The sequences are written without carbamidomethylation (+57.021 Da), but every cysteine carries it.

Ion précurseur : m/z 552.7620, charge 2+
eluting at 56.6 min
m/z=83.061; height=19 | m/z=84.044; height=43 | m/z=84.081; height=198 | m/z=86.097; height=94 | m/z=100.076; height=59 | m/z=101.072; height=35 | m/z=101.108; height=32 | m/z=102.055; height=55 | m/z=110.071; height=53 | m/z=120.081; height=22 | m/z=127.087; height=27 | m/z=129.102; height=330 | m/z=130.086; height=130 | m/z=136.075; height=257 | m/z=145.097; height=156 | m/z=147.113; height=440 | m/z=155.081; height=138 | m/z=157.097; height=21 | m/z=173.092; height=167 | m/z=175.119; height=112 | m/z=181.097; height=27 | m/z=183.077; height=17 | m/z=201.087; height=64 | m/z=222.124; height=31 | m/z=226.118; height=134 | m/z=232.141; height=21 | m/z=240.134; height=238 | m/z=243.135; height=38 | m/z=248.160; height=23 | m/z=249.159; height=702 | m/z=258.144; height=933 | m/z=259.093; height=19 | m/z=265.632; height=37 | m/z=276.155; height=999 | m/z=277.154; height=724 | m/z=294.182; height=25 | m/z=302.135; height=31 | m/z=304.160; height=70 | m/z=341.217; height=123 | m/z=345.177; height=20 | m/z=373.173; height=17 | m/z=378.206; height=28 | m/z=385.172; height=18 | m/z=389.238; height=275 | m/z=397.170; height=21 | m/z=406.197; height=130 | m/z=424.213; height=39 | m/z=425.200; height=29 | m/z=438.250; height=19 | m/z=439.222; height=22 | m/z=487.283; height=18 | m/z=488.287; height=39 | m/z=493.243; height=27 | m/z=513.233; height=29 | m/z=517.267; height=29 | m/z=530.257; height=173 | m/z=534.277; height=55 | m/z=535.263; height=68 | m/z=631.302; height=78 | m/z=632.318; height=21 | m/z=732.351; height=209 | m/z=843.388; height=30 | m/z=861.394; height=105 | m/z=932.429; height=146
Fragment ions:
84.044: immonium E-H2O
102.055: immonium E
145.097: a2+
155.081: b2-H2O+
173.092: b2+
175.119: y1+
226.118: b3-H2O+
304.160: y2+
345.177: a4+
373.173: b4+
513.233: y4-NH3+
530.257: y4+
631.302: y5+
732.351: y6+
843.388: y7-H2O+
861.394: y7+
932.429: y8+
Candidate sequences:
* ATAETTPEER	secure
Calculated mass: 1103.5095 Da
Precursor mass error: -0.0 ppm
Share of listed intensity explained: 20%
Bonds covered: 7 of 9
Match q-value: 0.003
Protein match: Si:dkey-276j7.1 (si:dkey-276j7.1, E7FD23)
Location: 37-46
Protein's organism: Danio rerio
Measured neutral mass: 1103.509 Da

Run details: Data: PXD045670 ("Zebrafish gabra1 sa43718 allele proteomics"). Species of origin: Danio rerio. Conditions of this sample: material: whole brain homogenate. enzyme=trypsin. MS instrument: Q Exactive.